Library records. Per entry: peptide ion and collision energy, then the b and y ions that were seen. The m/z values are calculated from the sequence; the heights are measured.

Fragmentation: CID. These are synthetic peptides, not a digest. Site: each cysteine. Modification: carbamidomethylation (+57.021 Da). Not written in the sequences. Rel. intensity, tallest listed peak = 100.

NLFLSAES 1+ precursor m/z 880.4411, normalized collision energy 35
375.203	17	b3
488.287	20	b4
506.246	10	y5
575.319	14	b5
646.356	36	b6
653.314	16	y6
766.398	3	y7
775.398	100	b7

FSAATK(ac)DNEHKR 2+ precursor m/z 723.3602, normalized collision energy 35
235.108	1	b2
303.214	10	y2
306.145	4	b3
324.671	2	b6²⁺
377.182	5	b4
382.185	1	b7²⁺
399.696	1	y6²⁺
440.273	37	y3
478.230	4	b5
484.749	5	y7²⁺
535.273	37	y8²⁺
569.315	13	y4
570.791	64	y9²⁺
572.257	6	b10²⁺
606.310	77	y10²⁺
636.304	2	b11²⁺
648.335	11	b6
649.826	41	y11²⁺
683.358	100	y5
763.362	28	b7
798.385	63	y6
877.405	4	b8
968.491	58	y7
1006.448	7	b9
1069.538	54	y8
1140.576	11	y9
1143.506	14	b10
1211.613	6	y10
1271.601	54	b11
1298.645	1	y11

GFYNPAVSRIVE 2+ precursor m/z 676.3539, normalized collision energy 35
247.129	6	y2
360.213	2	y3
368.160	3	b3
435.756	3	y8²⁺
482.203	6	b4
492.777	2	y9²⁺
496.751	3	b9²⁺
516.314	6	y4
553.293	12	b10²⁺
574.309	8	y10²⁺
579.256	1	b5
603.346	100	y5
650.293	7	b6
702.414	6	y6
749.362	11	b7
773.452	7	y7
836.394	6	b8
870.504	38	y8
984.547	10	y9
992.495	10	b9
1105.579	25	b10
1147.611	2	y10
1204.647	4	b11

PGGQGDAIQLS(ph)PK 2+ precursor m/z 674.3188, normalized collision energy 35
244.166	3	y2
340.162	2	b4
411.164	3	y3
512.210	5	b6
524.248	2	y4
625.792	100	y12²⁺
652.307	5	y5
696.331	2	b8
765.391	3	y6
824.390	2	b9
836.428	5	y7
937.474	2	b10
951.455	1	y8
1008.476	3	y9